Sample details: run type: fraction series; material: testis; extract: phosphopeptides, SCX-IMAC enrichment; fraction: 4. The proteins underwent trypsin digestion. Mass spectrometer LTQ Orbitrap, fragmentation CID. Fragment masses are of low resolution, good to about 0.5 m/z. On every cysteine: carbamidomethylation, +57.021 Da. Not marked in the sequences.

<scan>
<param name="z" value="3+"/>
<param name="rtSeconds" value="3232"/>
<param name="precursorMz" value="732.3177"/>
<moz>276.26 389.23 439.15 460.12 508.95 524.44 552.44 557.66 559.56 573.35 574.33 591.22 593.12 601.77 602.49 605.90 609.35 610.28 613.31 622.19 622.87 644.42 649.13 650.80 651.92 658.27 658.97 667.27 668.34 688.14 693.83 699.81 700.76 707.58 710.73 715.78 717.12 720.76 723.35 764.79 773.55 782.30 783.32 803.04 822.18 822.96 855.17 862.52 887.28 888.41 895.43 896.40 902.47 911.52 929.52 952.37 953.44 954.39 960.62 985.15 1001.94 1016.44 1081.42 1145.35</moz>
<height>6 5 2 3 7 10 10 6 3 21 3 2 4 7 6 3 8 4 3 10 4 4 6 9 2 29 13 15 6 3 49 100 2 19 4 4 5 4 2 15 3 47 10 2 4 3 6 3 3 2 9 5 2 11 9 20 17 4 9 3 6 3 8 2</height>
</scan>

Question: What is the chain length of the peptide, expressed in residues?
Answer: 19 amino acid residues.

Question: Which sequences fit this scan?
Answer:
#1 LGS(+79.97)PRGS(+79.97)GLEEGLDDYLTR	99%

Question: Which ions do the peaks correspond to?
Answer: 389.23 (y3); 552.44 (y4); 667.27 (y5); 782.30 (y6); 895.43 (y7); 952.37 (y8); 1081.42 (y9); 605.90 (y10++); 929.52 (y16++); 591.22 (b5); 557.66 (b10++); 622.19 (b11++); 650.80 (b12++); 707.58 (b13++); 764.79 (b14++); 960.62 (b17++); 887.28 (b9-H3PO4); 1016.44 (b10-H3PO4); 508.95 (b10-H3PO4++); 1145.35 (b11-H3PO4); 573.35 (b11-H3PO4++); 601.77 (b12-H3PO4++); 658.27 (b13-H3PO4++); 715.78 (b14-H3PO4++); 773.55 (b15-H3PO4++); 911.52 (b17-H3PO4++); 699.81 (precursor-H3PO4+++); 668.34 (y5 iso1); 783.32 (y6 iso1); 896.40 (y7 iso1)

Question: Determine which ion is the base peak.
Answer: m/z: 699.81 | Ion: precursor-H3PO4+++ | Description: the whole peptide after loss of phosphoric acid

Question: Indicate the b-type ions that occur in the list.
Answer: b5, b10, b11, b12, b13, b14 and b17.

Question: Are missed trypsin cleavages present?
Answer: Yes; the enzyme missed 1, after R5.

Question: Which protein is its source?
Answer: Centrosomal protein of 120 kDa (Cep120, Q7TSG1), residues 932 to 950.